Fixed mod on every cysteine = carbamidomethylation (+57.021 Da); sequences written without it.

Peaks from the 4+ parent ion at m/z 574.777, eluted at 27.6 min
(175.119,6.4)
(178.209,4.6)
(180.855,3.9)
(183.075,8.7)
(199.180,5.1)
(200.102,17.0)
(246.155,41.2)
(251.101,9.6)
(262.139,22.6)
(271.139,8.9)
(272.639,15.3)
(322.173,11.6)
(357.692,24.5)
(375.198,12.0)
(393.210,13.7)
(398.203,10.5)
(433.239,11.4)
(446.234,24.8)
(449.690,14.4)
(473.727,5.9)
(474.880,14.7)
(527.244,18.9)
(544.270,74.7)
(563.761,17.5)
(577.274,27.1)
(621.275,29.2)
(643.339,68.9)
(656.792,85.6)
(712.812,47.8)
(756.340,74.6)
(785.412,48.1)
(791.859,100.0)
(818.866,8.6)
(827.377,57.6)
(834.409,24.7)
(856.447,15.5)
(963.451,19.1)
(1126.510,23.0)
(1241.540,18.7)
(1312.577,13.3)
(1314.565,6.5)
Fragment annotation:
- y1 +R, 175.12
- y2 +A, 246.16
- y3 +E, 375.20
- y4 +A, 446.23
- y5 +M, 577.27
- y7 +KE, 834.41
- y8 +E, 963.45
- y9 +Y, 1126.51
- y9^2, 563.76
- y10 +D, 1241.54
- y10^2, 621.28
- y11 +A, 1312.58
- y11^2, 656.79
- y13^2 +AQ, 756.34
- y14^2 +A, 791.86
- y15^2 +A, 827.38
- b5, 544.27
- b5^2, 272.64
- b6 +V, 643.34
- b6^2, 322.17
- b7^2 +A, 357.69
- b8 +A, 785.41
- b8^2, 393.21
- b9 +A, 856.45
- y15-NH3^2, 818.87
- b4-H2O, 398.20
- b5-NH3, 527.24
- internal AQ, 200.10
- internal AAQ, 271.14
Suggested sequence: KSAEQVAAAQADYEKEMAEAR
ID confidence: very strong, 99%
Other possibilities: none in contention
Formula: C95H154N28O36S
Monoisotopic mass: 2295.0801 Da
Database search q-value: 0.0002
Protein's organism: Mycolicibacterium smegmatis
Observed mass: 2295.079 Da
Stretches of unproven order: K1-Q5, K15-E16

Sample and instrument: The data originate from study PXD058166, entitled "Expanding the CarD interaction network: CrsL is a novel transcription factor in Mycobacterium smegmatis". Sample source (organism): Mycolicibacterium smegmatis. Anti-FLAG M2 resin immunoprecipitation from lysates, elution with 3x FLAG peptide, tryptic digestion; nanoLC on Acclaim PepMap100 50 cm column coupled to Orbitrap Fusion Lumos, label-free. Digestion protease: trypsin. MS2 spectra: HCD, acquired on Orbitrap Fusion Lumos.